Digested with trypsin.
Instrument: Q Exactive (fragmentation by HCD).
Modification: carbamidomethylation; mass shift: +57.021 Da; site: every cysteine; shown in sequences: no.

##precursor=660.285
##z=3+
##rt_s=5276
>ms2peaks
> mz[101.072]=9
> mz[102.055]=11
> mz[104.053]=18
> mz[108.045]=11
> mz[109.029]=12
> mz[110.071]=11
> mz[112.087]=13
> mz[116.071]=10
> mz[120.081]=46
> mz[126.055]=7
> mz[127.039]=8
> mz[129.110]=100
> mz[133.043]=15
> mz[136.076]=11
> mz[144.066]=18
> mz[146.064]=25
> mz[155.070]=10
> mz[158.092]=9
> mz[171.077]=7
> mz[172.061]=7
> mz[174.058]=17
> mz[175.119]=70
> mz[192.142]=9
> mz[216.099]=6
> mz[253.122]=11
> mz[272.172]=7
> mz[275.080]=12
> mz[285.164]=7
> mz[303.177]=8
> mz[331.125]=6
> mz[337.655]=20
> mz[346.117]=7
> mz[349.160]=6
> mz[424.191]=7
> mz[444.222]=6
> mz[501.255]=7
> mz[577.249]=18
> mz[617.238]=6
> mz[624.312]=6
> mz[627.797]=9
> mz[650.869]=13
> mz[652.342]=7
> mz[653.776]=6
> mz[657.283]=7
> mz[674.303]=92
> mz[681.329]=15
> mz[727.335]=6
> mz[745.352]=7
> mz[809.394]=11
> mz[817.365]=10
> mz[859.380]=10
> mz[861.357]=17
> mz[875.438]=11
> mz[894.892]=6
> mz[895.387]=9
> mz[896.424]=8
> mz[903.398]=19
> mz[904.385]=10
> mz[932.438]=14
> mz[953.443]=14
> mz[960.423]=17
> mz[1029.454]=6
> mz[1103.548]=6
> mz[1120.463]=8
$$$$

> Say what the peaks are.
175.119 = y1 | 303.177 = y2 | 577.249 = y5 | 674.303 = y6 | 337.655 = y6²⁺ | 745.352 = y7 | 859.380 = y8 | 817.365 = y14²⁺ | 903.398 = y16²⁺ | 174.058 = b1 | 617.238 = b5 | 861.357 = b7 | 960.423 = b8 | 1120.463 = b9 | 158.092 = y1-NH3 | 657.283 = y6-NH3 | 894.892 = y16-NH3²⁺ | 146.064 = a1 | 275.080 = int. CN | 346.117 = int. CNA | 101.072 = imm Q | 104.053 = imm M | 112.087 = imm R-NH3 | 120.081 = imm F | 133.043 = imm C(cam) | 895.387 = y16-NH3²⁺ 13C

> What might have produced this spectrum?
[Acetyl]-MGDDRPFVCNAPGCGQR (secure)

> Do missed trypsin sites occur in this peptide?
No.

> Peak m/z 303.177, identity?
Ion: y2. m/z: 303.177. Corresponds to the last 2 residues (QR), charge 1+.

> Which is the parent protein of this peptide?
Cyclic AMP-dependent transcription factor ATF-7 (ATF7, P17544), residues 1 to 17.

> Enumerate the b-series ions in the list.
b1, b5, b7, b8 and b9.